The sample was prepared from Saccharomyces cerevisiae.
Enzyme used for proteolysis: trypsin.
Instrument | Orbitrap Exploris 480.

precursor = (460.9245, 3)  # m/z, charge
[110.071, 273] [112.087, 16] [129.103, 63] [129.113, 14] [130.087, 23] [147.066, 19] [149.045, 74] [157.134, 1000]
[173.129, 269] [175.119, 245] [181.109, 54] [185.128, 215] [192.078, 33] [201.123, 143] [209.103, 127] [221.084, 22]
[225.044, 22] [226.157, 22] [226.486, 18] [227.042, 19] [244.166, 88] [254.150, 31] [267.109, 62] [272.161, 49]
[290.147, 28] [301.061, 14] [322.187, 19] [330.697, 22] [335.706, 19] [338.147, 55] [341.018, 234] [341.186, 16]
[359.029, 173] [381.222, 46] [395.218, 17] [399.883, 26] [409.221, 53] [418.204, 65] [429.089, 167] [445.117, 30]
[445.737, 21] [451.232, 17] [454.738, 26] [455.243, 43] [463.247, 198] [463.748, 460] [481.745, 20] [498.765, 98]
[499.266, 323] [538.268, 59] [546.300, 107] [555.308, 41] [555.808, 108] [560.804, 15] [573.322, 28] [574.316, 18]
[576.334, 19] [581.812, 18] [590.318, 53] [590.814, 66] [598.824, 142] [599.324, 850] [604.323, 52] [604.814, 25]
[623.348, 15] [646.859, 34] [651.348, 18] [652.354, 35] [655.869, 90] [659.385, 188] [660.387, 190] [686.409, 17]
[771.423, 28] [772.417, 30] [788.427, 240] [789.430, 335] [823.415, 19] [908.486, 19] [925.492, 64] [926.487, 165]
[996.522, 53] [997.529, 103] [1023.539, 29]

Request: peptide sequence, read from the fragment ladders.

The uncharged mass of the precursor at m/z 460.9245 (3+) is 1379.752 Da.

The y series is read from the C-terminus and starts from water plus a proton (19.018):
y1 175.119: +156.101 = R
y2 290.147: +115.028 = D
y3 418.204: +128.057 = Q
y4 546.300: +128.096 = K
y5 659.385: +113.085 = L/I
y6 788.427: +129.042 = E
y7 925.492: +137.065 = H
y8 996.522: +71.030 = A
Subtracting the last y ion from MH+: 384.24 = a gap, left open

Reading from the N-terminal end, the b series starts at a proton (1.007):
b2 185.128: +184.121 = possibly A + L/I (order not shown)
b3 272.161: +87.033 = S

Across the two ladders, b 272.161 to the complement of y 996.522: 113.08 = L/I

Partial sequence: <184.121>SLAHELKQDR. L stands for leucine or isoleucine, which have the same mass.

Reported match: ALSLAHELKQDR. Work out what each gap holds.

AL accounts for the 184.121 gap (calc. 184.121).
The whole peptide comes to 1379.752 Da, against 1379.752 measured.

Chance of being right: 99%
Ion assignments: 157.134 a(2) | 110.071 imm H | 175.119 y(1) | 788.427 y(6) | 185.128 b(2) | 463.247 y(7)++ | 659.385 y(5) | 598.824 y(10)++ | 546.300 y(4) | 498.765 y(8)++ | 244.166 a(3) | 418.204 y(3) | 925.492 y(7) | 338.147 int(AHE) | 409.221 int(SLAH) | 996.522 y(8) | 272.161 b(3) | 555.308 y(9)++ | 646.859 y(11)-NH3++ | 254.150 b(3)-H2O | 290.147 y(2) | 454.738 y(7)-NH3++ | 322.187 int(LAH) | 451.232 int(LAHE) | 112.087 imm R-NH3 | 129.113 imm R